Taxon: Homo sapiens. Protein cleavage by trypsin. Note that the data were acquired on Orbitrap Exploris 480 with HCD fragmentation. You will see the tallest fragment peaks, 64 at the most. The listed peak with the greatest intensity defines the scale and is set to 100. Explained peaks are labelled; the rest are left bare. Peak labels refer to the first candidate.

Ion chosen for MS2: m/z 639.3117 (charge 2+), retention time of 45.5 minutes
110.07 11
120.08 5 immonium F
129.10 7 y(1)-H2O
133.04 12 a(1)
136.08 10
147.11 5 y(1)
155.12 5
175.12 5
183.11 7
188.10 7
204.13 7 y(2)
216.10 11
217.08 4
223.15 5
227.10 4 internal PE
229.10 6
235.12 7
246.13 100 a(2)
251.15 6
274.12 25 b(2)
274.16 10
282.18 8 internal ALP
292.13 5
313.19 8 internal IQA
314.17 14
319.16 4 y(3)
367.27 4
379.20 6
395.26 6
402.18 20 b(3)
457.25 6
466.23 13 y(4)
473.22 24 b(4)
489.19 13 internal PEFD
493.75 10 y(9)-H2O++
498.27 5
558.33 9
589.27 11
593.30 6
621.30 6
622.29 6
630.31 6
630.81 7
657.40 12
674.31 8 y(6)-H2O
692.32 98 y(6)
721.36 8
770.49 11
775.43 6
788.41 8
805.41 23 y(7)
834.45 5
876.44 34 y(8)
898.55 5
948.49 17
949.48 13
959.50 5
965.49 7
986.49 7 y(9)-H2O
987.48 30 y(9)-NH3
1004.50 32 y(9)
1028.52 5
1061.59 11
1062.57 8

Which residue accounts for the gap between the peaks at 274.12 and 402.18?
Taking the difference yields 128.06, in agreement with glutamine (Q), residue mass 128.06.

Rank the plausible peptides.
C(cam)IQALPEFDGK (prob. 0.99)